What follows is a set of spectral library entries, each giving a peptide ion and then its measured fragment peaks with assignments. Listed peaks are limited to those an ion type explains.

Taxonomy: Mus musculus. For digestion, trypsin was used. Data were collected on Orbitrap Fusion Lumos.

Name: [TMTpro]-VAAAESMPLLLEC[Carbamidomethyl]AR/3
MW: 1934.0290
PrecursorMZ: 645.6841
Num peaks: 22
175.1187 156 y1
183.1490 209 internal PL-CO
211.1439 177 internal PL
305.2142 140 intact tag
324.2279 127 internal PLL
376.2877 91 a1
404.2826 317 b1
406.1863 97 y3
475.3200 262 b2
535.2288 181 y4
546.3571 559 b3
617.3936 455 b4
648.3130 273 y5
746.4360 308 b5
761.3965 412 y6
815.4572 376 b6-H2O
833.4675 355 b6
874.4791 253 y7
946.4982 74 b7-H2O
954.5081 55 y8-NH3
964.5074 79 b7
971.5320 999 y8
Confidence: 99%

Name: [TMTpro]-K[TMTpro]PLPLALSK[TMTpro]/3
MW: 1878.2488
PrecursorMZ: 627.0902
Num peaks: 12
282.1811 166 internal PLA
305.2143 480 intact tag
369.2618 331 b1++
451.3199 999 y1
538.3519 537 y2
651.4360 322 y3
722.4732 339 y4
737.5164 301 b1
932.6089 512 y6
947.6533 648 b3
1142.7458 319 y8
1157.7872 316 b5
Confidence: 99%

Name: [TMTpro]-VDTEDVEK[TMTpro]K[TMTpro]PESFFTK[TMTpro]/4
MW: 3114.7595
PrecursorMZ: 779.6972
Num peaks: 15
120.0804 151 immonium F
305.2139 612 intact tag
376.2876 170 a1
404.2827 269 b1
451.3194 999 y1
519.3089 365 b2
552.3673 272 y2
699.4354 303 y3
749.3998 79 b4
864.4257 376 b5
933.5384 107 y5
963.4898 78 b6
1092.5360 124 b7
1159.6296 806 y7
1524.8394 128 b8
Confidence: 99%

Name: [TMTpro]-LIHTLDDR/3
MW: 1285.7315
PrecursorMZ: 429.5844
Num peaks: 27
110.0712 939 immonium H
112.0868 38 immonium R-NH3
158.0922 98 y1-NH3
175.1188 570 y1
187.1439 98 internal TL-CO
215.1388 29 internal TL
239.1136 66 internal HT
251.1500 62 internal IH
273.1191 97 y2-NH3
290.1457 714 y2
305.2141 225 intact tag
334.7240 34 b3++
378.6852 26 y6++
388.1460 63 y3-NH3
390.3033 308 a1
405.1725 96 y3
418.2982 999 b1
467.2246 27 internal HTLD
503.3874 88 a2
518.2565 134 y4
531.3820 486 b2
601.2932 31 y5-H2O
619.3040 341 y5
738.3524 191 y6-H2O
756.3623 131 y6
851.4347 36 y7-H2O
869.4459 51 y7
Confidence: 99%